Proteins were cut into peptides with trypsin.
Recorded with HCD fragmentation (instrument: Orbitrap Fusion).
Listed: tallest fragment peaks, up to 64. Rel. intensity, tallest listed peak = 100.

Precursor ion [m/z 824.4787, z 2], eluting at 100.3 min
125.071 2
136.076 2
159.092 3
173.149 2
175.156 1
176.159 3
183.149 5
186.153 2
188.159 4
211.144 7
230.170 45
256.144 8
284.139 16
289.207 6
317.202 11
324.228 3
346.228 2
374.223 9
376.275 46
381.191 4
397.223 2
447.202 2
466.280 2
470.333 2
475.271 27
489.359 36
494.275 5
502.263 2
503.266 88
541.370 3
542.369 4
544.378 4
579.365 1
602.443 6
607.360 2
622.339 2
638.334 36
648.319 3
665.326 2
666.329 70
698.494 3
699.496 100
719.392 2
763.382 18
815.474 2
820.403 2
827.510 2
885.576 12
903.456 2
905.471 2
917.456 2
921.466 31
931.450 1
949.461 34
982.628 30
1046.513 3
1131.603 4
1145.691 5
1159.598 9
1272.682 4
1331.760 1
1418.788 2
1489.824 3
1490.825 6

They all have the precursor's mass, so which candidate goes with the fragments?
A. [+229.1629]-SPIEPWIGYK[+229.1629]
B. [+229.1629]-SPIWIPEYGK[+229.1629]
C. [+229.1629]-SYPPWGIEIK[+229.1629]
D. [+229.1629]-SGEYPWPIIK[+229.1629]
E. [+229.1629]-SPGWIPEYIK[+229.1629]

Selected: D, [+229.1629]-SGEYPWPIIK[+229.1629]. b and y ions that find a matching peak: 4 for A, 4 for B, 7 for C, 17 for D and 6 for E.

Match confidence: 99%
Identified fragments: [(376.275, "y1"), (489.359, "y2"), (602.443, "y3"), (699.496, "y4"), (885.576, "y5"), (982.628, "y6"), (1145.691, "y7"), (1331.760, "y9"), (317.202, "b1"), (374.223, "b2"), (503.266, "b3"), (666.329, "b4"), (763.382, "b5"), (949.461, "b6"), (1046.513, "b7"), (1159.598, "b8"), (1272.682, "b9"), (648.319, "b4-H2O"), (931.450, "b6-H2O"), (289.207, "a1"), (346.228, "a2"), (475.271, "a3"), (638.334, "a4"), (921.466, "a6"), (1131.603, "a8"), (815.474, "precursor-H2O 2+"), (183.149, "internal-PI-CO"), (211.144, "internal-PI"), (256.144, "internal-PW-CO"), (284.139, "internal-PW"), (324.228, "internal-PII"), (381.191, "internal-PWP"), (397.223, "internal-WPI"), (447.202, "internal-YPW"), (494.275, "internal-PWPI"), (607.360, "internal-PWPII"), (136.076, "Y immonium"), (159.092, "W immonium"), (230.170, "whole tag")]